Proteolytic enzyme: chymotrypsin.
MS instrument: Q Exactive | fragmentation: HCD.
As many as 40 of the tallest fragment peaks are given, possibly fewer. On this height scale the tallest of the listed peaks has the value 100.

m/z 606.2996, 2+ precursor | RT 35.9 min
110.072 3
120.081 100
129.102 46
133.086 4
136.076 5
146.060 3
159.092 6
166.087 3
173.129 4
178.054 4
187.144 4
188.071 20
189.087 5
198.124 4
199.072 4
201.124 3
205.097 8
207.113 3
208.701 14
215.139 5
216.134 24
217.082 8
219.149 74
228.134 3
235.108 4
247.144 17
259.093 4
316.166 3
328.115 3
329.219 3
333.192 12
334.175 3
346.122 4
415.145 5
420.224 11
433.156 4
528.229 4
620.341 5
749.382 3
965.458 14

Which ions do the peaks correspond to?
m/z 120.08: imm. F
m/z 159.09: imm. W
m/z 173.13: SL-CO internal
m/z 189.09: SE-CO internal
m/z 198.12: SK-H2O internal
m/z 199.07: SE-H2O internal
m/z 201.12: SL internal
m/z 205.10: y1
m/z 207.11: FS-CO internal
m/z 216.13: SK internal
m/z 217.08: SE internal
m/z 219.15: a2
m/z 235.11: FS internal
m/z 247.14: b2
m/z 259.09: EE internal
m/z 316.17: b3-H2O
m/z 328.12: SEE-H2O internal
m/z 329.22: LSK internal
m/z 333.19: y2
m/z 334.18: b3
m/z 346.12: SEE internal
m/z 420.22: y3
m/z 433.16: SEES internal
m/z 620.34: y5
m/z 749.38: y6
m/z 965.46: y8

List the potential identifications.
{"VFSEESLSKW": "secure, 99%"}

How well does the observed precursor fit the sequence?
Computed m/z 606.3008, giving -1.9 ppm error.

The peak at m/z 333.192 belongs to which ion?
The peak at m/z 333.192 is y2: the last 2 residues (KW), charge 1+.

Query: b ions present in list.
b2 and b3.

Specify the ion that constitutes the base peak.
At m/z 120.081 the ion is imm. F, which denotes the immonium ion of phenylalanine.